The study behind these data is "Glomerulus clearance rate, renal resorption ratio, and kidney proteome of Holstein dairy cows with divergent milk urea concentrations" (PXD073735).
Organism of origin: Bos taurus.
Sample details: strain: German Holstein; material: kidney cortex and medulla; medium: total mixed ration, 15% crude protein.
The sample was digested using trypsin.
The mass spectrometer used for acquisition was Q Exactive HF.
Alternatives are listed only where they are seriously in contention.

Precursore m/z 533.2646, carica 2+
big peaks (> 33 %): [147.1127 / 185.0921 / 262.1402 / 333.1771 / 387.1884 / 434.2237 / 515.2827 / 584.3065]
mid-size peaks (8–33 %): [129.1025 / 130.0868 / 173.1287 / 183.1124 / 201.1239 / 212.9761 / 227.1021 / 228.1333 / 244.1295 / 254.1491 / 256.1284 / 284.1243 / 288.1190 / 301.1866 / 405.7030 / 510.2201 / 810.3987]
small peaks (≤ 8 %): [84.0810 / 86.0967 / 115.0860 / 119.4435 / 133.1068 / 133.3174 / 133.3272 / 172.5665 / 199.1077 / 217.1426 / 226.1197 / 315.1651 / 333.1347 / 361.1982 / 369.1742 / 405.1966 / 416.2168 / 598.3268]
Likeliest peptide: [+42.0106]-AAAPEPGEPGK (confidence 99%)
Modifications: acetylation on the N-terminus | Calculated monoisotopic mass: 1064.5138 Da | Share of listed intensity explained: 37% | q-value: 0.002 | Protein match: Cytochrome c oxidase assembly protein COX20, mitochondrial (COX20, A0A3Q1MMW4) | Residues: 2-12 | Observed mass: 1064.515 Da | Residues the ladder does not order: A1-A2, P4-E5, G7-E8, P9-G10
Interpreted peaks: immonium K-NH3 84.0810, y1-H2O 129.1025, y1-NH3 130.0868, y1 147.1127, b2 185.0921, a3 228.1333, y5²⁺ 244.1295, b3 256.1284, int. EPG 284.1243, y3 301.1866, int. AAPE 369.1742, y8²⁺ 405.7030, int. PEPGE 510.2201, y6 584.3065, y8 810.3987